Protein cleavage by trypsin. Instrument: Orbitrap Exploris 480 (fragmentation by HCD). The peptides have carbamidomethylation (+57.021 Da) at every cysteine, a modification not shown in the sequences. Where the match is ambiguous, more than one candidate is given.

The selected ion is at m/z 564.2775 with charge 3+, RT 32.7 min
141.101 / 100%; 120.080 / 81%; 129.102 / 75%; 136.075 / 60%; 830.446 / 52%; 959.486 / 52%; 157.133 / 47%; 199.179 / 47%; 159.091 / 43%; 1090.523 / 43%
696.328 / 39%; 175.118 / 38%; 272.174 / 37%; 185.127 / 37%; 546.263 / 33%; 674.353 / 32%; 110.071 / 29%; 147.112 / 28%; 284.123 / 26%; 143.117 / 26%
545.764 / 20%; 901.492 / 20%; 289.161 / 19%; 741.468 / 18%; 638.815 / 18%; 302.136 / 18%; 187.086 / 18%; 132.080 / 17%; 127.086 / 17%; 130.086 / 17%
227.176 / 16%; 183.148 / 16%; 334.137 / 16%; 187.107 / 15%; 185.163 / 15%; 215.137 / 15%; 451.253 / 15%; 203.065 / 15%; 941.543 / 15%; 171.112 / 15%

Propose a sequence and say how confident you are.
LWDSVMEGVKQENR (confidence 0.99)

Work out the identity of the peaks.
immonium W	159.091
y1	175.118
a2	272.174
y2	289.161
y9 2+	545.764
y4	546.263
y11 2+	638.815
y5	674.353
y12 2+	696.328
y7	830.446
y8	959.486
y9	1090.523

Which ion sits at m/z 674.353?
m/z 674.353: y5, the last 5 residues (KQENR), charge 1+.